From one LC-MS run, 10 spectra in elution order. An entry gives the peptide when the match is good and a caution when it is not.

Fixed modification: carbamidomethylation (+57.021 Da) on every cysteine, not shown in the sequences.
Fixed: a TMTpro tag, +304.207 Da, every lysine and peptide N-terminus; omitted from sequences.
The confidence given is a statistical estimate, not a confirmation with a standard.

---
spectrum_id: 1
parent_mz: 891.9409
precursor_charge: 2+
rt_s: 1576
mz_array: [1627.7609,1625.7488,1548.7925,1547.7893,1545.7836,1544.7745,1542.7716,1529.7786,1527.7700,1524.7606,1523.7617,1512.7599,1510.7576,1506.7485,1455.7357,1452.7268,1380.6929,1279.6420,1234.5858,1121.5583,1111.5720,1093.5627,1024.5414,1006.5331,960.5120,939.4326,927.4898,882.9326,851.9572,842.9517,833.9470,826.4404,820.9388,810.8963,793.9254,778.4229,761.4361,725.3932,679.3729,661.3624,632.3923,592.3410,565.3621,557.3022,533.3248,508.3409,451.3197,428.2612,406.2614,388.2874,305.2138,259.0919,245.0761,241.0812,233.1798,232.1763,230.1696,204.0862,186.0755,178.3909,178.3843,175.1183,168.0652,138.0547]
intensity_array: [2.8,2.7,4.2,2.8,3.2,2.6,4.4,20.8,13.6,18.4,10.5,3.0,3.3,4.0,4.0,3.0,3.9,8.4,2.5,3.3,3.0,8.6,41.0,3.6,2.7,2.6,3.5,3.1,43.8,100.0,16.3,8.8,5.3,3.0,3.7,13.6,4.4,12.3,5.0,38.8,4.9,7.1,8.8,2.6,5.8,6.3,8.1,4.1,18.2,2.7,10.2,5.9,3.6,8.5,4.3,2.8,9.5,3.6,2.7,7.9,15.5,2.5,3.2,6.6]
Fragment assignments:
- p-H3PO4²⁺, 842.9517
- y7, 1024.5414
- b3-H3PO4, 661.3624
- b1, 406.2614
- y4, 725.3932
- cleaved tag, 305.2138
- y5, 826.4404
- y3, 565.3621
- y8-H3PO4, 1093.5627
- y9-H3PO4, 1279.6420
- y1, 451.3197
- b2, 592.3410
- y2, 508.3409
- y7-H2O, 1006.5331
- y6, 927.4898
- p-H2O²⁺, 882.9326
- b6-H3PO4, 960.5120
- b5-H2O, 939.4326
- b9-H3PO4, 1234.5858
Peptide: TWS[Phospho]PTTCGGK
Conf.: high, 99%
Modified residues: phosphorylation on S3 | Backbone bonds with an ion: 9 of 9 | Measured neutral mass: 1781.867 Da

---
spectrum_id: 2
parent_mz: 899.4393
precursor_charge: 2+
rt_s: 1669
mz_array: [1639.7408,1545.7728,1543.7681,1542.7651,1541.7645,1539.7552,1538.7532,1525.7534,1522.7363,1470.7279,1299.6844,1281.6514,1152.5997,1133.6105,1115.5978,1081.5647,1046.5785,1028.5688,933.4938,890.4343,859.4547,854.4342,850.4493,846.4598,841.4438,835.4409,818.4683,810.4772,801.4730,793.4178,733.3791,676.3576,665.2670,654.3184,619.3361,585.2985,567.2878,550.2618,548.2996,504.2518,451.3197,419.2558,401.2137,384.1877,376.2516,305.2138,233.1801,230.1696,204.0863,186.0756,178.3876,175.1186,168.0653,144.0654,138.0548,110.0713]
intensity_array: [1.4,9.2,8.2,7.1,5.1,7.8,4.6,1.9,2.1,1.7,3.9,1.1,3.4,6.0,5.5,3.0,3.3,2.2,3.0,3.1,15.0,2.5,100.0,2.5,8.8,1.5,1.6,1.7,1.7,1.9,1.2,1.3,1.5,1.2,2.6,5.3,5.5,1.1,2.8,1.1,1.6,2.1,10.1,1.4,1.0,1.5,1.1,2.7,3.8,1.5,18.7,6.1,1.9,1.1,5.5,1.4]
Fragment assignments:
- p-H3PO4²⁺, 850.4493
- y3, 401.2137
- y1, 175.1186
- b9-H3PO4, 1115.5978
- y5-H2O, 567.2878
- y5, 585.2985
- b11-H3PO4, 1299.6844
- y12-H3PO4, 1152.5997
- b8, 1046.5785
- p-H2O²⁺, 890.4343
- y11-H3PO4, 1081.5647
- b7, 933.4938
- b2, 548.2996
- b3, 619.3361
- y8-H3PO4, 854.4342
- b6, 846.4598
- b8-H2O, 1028.5688
- b1, 419.2558
- a6, 818.4683
- cleaved tag, 305.2138
- y3-NH3, 384.1877
- b4, 676.3576
- b5, 733.3791
- y6-H3PO4, 654.3184
- y13-H3PO4, 1281.6514
Peptide: NEAGGLSLS[Phospho]PSPER
Conf.: medium, 80%
Other possibilities: NEAGGLSLSPS[Phospho]PER (very low, 15%)
The fragments leave the site open.
Measured neutral mass: 1796.864 Da

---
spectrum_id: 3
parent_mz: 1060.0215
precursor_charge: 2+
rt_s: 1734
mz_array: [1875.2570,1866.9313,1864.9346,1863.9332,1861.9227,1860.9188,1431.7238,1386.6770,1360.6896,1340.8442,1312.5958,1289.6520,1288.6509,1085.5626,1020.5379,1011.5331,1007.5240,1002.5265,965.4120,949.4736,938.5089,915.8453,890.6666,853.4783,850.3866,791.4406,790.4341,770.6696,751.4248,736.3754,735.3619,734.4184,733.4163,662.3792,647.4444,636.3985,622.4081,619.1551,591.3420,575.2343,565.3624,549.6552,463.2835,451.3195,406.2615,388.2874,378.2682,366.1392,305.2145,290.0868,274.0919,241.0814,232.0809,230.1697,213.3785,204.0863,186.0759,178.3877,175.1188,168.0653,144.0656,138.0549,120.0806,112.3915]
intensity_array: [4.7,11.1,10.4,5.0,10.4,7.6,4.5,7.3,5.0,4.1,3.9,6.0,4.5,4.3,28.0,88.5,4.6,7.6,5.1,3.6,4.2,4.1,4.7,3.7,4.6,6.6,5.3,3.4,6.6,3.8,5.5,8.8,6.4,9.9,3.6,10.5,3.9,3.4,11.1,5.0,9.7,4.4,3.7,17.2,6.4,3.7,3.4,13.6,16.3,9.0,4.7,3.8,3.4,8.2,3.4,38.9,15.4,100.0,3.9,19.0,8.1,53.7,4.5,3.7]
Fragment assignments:
- y1, 451.3195
- cleaved tag, 305.2145
- b3, 591.3420
- y3, 636.3985
- b4, 662.3792
- y2, 565.3624
- y4, 751.4248
- b1, 406.2615
- b5, 733.4163
- y9-H3PO4+i, 1289.6520
- b6, 790.4341
- Imm-F, 120.0806
- y9-H3PO4, 1288.6509
- b2, 463.2835
- a1, 378.2682
Peptide: TGQAAGFS[Phospho]YTDANK
Conf.: medium, 65%
Other possibilities: TGQAAGFSYT[Phospho]DANK (very low, 30%)
The fragments leave the site open.
Measured neutral mass: 2118.028 Da

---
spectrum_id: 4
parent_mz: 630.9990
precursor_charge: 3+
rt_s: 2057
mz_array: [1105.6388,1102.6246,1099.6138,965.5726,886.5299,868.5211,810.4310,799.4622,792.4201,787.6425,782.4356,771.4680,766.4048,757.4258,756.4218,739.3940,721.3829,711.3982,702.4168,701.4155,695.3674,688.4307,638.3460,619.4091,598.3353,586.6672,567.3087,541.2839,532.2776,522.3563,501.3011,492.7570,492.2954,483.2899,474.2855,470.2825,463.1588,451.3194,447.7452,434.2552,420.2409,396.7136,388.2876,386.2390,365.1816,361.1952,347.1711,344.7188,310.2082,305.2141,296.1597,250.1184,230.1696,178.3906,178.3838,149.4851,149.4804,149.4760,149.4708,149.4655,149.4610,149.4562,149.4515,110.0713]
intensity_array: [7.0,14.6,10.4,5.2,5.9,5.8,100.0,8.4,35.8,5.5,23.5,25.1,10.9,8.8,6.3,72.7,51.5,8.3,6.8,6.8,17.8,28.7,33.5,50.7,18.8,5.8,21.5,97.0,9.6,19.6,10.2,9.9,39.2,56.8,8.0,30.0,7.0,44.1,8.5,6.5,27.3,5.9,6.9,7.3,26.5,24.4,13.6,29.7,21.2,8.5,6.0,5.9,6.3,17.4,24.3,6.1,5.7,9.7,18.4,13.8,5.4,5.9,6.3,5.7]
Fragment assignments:
- b5, 810.4310
- y7²⁺, 541.2839
- b4, 739.3940
- b4-H2O, 721.3829
- y3, 619.4091
- y1, 451.3194
- y7-H3PO4²⁺, 492.2954
- b5-H2O, 792.4201
- b3, 638.3460
- y4-H3PO4²⁺, 344.7188
- y4-H3PO4, 688.4307
- b1, 420.2409
- a5, 782.4356
- b2, 567.3087
- y3²⁺, 310.2082
- y2, 522.3563
- p-H3PO4³⁺, 598.3353
- y6²⁺, 492.7570
- y7-H2O²⁺, 532.2776
- cleaved tag, 305.2141
- a4, 711.3982
- int(PPTS[Phospho]), 463.1588
- int(PPT), 296.1597
- y6-H3PO4, 886.5299
Peptide: DFATAPPTS[Phospho]PAK
Conf.: high, 98%
Modified residues: phosphorylation on S9 | Backbone bonds with an ion: 9 of 11 | Measured neutral mass: 1889.975 Da

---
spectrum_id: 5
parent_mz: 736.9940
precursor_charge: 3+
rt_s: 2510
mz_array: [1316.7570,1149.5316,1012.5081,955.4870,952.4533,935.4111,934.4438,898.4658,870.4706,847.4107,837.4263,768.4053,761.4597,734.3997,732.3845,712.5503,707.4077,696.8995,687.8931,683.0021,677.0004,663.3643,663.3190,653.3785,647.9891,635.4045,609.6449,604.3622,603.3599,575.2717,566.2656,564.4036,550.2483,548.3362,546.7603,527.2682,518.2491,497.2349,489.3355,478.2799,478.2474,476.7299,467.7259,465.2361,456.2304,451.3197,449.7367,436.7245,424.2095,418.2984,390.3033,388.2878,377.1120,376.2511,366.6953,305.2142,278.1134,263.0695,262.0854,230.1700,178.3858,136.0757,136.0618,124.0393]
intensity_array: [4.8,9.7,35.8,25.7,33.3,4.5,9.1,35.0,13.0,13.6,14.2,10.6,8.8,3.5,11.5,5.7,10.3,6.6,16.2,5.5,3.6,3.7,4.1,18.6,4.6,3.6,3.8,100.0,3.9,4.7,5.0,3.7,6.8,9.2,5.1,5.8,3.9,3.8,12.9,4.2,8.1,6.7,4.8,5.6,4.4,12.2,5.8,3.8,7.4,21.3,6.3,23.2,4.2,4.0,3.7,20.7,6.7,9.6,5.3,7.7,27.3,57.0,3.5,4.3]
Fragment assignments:
- b3, 604.3622
- Imm-Y, 136.0757
- b7, 1012.5081
- b5, 898.4658
- y6-H3PO4, 952.4533
- b6, 955.4870
- b1, 418.2984
- cleaved tag, 305.2142
- y3, 653.3785
- y5-H3PO4, 837.4263
- a5, 870.4706
- b2, 489.3355
- y4, 768.4053
- int(M[Oxidation]D), 263.0695
- int(DK), 548.3362
- y7-H3PO4²⁺, 550.2483
- y6-H3PO4²⁺, 476.7299
- int(YGG), 278.1134
- a1, 390.3033
- int(GGM[Oxidation]), 262.0854
- y5, 935.4111
- int(GGM[Oxidation]D), 377.1120
- int(DKD), 663.3643
Peptide: LADMYGGM[Oxidation]DS[Phospho]DKDS
Conf.: high, 99%
Modified residues: oxidation on M8 and phosphorylation on S10 | Backbone bonds with an ion: 9 of 13 | Measured neutral mass: 2207.960 Da

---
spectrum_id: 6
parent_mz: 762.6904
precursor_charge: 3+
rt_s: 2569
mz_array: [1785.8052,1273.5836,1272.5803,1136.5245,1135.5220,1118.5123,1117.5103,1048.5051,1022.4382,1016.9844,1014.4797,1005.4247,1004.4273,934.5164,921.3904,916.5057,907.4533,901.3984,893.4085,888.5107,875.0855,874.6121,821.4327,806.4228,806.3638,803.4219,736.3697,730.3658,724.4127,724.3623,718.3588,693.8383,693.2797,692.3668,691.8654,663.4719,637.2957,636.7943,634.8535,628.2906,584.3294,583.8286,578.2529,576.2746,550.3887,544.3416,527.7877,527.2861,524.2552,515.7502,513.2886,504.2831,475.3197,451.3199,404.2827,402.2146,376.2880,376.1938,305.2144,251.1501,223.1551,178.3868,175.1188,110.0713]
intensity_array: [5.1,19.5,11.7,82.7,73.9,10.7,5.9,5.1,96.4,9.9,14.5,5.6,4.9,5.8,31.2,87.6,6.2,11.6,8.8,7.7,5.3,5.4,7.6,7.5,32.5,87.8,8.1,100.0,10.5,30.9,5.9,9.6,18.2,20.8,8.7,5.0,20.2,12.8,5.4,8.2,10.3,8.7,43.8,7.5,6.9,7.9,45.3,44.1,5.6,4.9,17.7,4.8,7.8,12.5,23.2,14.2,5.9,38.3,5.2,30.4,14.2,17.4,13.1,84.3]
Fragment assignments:
- y9, 1022.4382
- b6-H3PO4, 803.4219
- b7-H3PO4, 916.5057
- Imm-H, 110.0713
- y10+i, 1136.5245
- y10, 1135.5220
- b8-H3PO4²⁺+i, 527.7877
- b8-H3PO4²⁺, 527.2861
- y5, 578.2529
- y3, 376.1938
- y7, 806.3638
- y8, 921.3904
- int(LH), 251.1501
- b1, 404.2827
- y6, 693.2797
- b7, 1014.4797
- int(LH-CO), 223.1551
- y1, 175.1188
- y11²⁺, 636.7943
- y11, 1272.5803
- b6, 901.3984
- b9-H3PO4²⁺+i, 584.3294
- b11-H3PO4²⁺, 691.8654
- b9-H3PO4²⁺, 583.8286
- b3-H3PO4, 544.3416
- b2, 475.3197
- b8²⁺, 576.2746
- y10-H2O, 1117.5103
- a1, 376.2880
- y9-H2O+i, 1005.4247
- cleaved tag, 305.2144
- y9-H2O, 1004.4273
Peptide: VAS[Phospho]GSDLHLTDIDSDSNR
Conf.: medium, 80%
Other possibilities: VASGS[Phospho]DLHLTDIDSDSNR (very low, 20%)
The fragments leave the site open.
Measured neutral mass: 2285.049 Da

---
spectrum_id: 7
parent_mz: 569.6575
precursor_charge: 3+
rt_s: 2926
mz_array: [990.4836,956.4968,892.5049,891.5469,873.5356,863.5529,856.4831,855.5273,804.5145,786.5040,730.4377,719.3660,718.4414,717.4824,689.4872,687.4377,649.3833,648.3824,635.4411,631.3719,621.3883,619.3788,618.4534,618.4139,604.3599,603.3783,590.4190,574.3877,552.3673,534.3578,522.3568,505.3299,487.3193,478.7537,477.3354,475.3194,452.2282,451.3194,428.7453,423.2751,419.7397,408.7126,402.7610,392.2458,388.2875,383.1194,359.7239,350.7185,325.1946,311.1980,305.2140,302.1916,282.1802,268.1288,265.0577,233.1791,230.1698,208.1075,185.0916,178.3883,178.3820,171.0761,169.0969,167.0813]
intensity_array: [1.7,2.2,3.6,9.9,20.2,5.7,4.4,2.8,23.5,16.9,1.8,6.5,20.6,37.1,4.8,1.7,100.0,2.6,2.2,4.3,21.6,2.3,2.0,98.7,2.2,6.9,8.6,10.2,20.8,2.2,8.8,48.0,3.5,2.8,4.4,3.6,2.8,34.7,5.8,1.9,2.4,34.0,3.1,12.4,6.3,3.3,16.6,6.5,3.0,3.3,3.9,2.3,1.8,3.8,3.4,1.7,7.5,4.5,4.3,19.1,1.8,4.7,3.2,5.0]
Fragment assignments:
- b3, 618.4139
- b2, 505.3299
- b4, 717.4824
- y1, 451.3194
- y4²⁺, 408.7126
- b5, 804.5145
- y3-H3PO4, 621.3883
- y2, 552.3673
- y4-H3PO4, 718.4414
- b6-H2O, 873.5356
- b5-H2O, 786.5040
- y4-H3PO4²⁺, 359.7239
- b1, 392.2458
- b6, 891.5469
- a3, 590.4190
- y3, 719.3660
- a6, 863.5529
- int(SP-H2O), 167.0813
- a4, 689.4872
- a2, 477.3354
- int(SP), 185.0916
- cleaved tag, 305.2140
- y6-H3PO4, 892.5049
- b2-H2O, 487.3193
- int(PS[Phospho]), 265.0577
- y3-H3PO4²⁺, 311.1980
- y5²⁺, 452.2282
- y2-H2O, 534.3578
- y6, 990.4836
Peptide: SLLVSSPS[Phospho]TK
Conf.: high, 98%
Modified residues: phosphorylation on S8 | Backbone bonds with an ion: 9 of 9 | Measured neutral mass: 1705.951 Da

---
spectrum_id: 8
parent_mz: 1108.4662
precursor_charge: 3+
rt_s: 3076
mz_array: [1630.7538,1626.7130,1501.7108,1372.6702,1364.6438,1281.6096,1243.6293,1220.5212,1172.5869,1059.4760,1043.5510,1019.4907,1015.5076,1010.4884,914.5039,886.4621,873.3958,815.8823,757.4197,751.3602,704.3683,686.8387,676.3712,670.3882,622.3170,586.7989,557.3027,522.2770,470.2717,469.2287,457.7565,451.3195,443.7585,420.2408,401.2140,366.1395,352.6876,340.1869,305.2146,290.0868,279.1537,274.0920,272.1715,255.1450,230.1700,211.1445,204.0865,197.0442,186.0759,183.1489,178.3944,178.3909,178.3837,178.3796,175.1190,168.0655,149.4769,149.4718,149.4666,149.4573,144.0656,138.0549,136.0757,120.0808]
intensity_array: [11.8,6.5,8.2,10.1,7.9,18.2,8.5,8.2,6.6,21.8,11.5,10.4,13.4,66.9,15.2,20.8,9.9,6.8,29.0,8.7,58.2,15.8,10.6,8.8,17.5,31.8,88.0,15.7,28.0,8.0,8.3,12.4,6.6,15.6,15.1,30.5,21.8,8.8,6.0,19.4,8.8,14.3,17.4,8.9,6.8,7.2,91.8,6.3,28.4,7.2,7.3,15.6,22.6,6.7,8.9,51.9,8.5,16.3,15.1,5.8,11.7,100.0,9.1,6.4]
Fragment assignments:
- b2, 557.3027
- b3, 704.3683
- b7²⁺, 586.7989
- y7, 757.4197
- y4, 470.2717
- b3²⁺, 352.6876
- y8, 886.4621
- b8²⁺, 622.3170
- y2, 272.1715
- b9²⁺, 686.8387
- b6²⁺, 522.2770
- b1, 420.2408
- b5, 914.5039
- b4²⁺, 401.2140
- y9, 1015.5076
- b11, 1630.7538
- b6, 1043.5510
- a3, 676.3712
- b9, 1372.6702
- b12²⁺, 873.3958
- y2-NH3, 255.1450
- y1, 175.1190
- b2²⁺, 279.1537
- y6, 670.3882
- int(PIE), 340.1869
- b10²⁺, 751.3602
- b8, 1243.6293
- b5²⁺, 457.7565
- b10, 1501.7108
- int(PIEE), 469.2287
- int(PI-CO), 183.1489
- int(PI), 211.1445
- b11²⁺, 815.8823
- b7, 1172.5869
- Imm-F, 120.0808
- cleaved tag, 305.2146
Peptide: DHFPIEEAEEEDTS[Phospho]S[Phospho]QEESISPTPR
Conf.: low, 60%
Other possibilities: DHFPIEEAEEEDT[Phospho]SS[Phospho]QEESISPTPR (very low, 20%); DHFPIEEAEEEDT[Phospho]S[Phospho]SQEESISPTPR (very low, 15%)
The fragments leave the site open.
Measured neutral mass: 3322.377 Da

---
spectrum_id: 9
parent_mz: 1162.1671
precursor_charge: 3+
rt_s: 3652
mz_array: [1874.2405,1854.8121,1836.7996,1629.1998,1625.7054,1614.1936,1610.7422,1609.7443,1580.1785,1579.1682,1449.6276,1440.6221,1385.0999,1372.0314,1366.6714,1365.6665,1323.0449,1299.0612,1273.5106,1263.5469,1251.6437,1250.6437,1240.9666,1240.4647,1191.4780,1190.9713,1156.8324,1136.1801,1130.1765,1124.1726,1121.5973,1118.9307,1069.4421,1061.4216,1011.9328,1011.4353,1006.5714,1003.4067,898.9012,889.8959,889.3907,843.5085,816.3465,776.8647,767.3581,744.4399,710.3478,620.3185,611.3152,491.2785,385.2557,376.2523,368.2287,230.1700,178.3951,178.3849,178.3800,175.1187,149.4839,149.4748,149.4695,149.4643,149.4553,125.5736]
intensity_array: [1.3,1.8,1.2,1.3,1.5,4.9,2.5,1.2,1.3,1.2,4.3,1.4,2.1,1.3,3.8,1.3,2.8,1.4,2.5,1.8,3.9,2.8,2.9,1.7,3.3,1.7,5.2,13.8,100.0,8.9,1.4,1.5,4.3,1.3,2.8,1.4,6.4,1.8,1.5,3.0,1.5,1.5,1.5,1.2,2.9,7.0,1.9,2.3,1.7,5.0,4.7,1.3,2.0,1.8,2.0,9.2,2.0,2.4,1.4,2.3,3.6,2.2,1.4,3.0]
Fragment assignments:
- y6, 744.4399
- y8, 1006.5714
- b2, 491.2785
- y3, 385.2557
- y10+i, 1251.6437
- b20-H3PO4²⁺+i, 1191.4780
- b15-H3PO4²⁺+i, 889.8959
- b13-H3PO4²⁺, 767.3581
- y10, 1250.6437
- b17-H3PO4²⁺+i, 1011.9328
- y1, 175.1187
- b3, 620.3185
- y3-NH3, 368.2287
- b20-H3PO4²⁺, 1190.9713
- b15-H3PO4²⁺, 889.3907
- y7, 843.5085
- b13²⁺, 816.3465
- b17-H3PO4²⁺, 1011.4353
- y9, 1121.5973
- b1, 376.2523
- y11, 1365.6665
- y13, 1609.7443
Peptide: ADEATAGGSRS[Phospho]EDEDEDDEDYVPYVPLR
Conf.: very low, 35%
Other possibilities: ADEAT[Phospho]AGGSRSEDEDEDDEDYVPYVPLR (very low, 30%); ADEATAGGS[Phospho]RSEDEDEDDEDYVPYVPLR (very low, 25%)
The fragments leave the site open.
Measured neutral mass: 3483.479 Da

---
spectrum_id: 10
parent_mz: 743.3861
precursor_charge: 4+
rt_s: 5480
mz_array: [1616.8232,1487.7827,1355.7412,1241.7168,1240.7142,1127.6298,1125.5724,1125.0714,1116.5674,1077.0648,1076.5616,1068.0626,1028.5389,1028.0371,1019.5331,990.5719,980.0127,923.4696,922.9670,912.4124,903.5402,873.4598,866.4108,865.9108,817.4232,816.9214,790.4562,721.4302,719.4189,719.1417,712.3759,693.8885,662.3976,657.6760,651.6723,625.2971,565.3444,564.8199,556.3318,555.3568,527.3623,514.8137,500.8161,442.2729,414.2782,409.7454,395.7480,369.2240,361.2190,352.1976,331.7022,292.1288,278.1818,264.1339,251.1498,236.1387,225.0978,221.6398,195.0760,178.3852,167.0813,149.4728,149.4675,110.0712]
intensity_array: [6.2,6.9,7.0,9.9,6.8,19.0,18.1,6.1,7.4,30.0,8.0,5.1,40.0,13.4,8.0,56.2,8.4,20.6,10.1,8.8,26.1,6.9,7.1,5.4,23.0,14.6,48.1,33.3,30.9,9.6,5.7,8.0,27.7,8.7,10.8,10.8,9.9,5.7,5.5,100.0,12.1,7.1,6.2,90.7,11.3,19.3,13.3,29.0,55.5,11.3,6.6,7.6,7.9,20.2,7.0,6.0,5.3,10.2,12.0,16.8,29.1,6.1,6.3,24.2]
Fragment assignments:
- b2, 555.3568
- b1, 442.2729
- y10, 990.5719
- b4-H3PO4²⁺, 361.2190
- y8, 790.4562
- b4-H3PO4, 721.4302
- y7, 719.4189
- y3, 369.2240
- y6, 662.3976
- y9, 903.5402
- Imm-H, 110.0712
- b12-H3PO4²⁺+i, 817.4232
- y17²⁺+i, 923.4696
- b5-H3PO4²⁺, 409.7454
- y11, 1127.6298
- b12-H3PO4²⁺, 816.9214
- y19²⁺, 1028.0371
- a2, 527.3623
- a1, 414.2782
- y3-NH3, 352.1976
- b1²⁺, 221.6398
- y17²⁺, 922.9670
- y12+i, 1241.7168
- y5, 565.3444
- y20²⁺, 1076.5616
- y19-NH3²⁺, 1019.5331
- b10-H3PO4²⁺, 693.8885
- b2²⁺, 278.1818
- b12²⁺+i, 866.4108
- b7-H3PO4²⁺, 514.8137
- int(LH), 251.1498
- b13-H3PO4²⁺, 873.4598
- y12, 1240.7142
- y6²⁺, 331.7022
- b12²⁺, 865.9108
- int(HS), 225.0978
Peptide: HLPS[Phospho]PPLTQEMDLHSIAGPPVPPR
Conf.: high, 99%
Modified residues: phosphorylation on S4 | Backbone bonds with an ion: 14 of 23 | Measured neutral mass: 2969.515 Da

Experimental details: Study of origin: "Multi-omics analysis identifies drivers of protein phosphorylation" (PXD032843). Material from Mus musculus was analysed. Cleavage enzyme: trypsin. Fragmentation technique: HCD.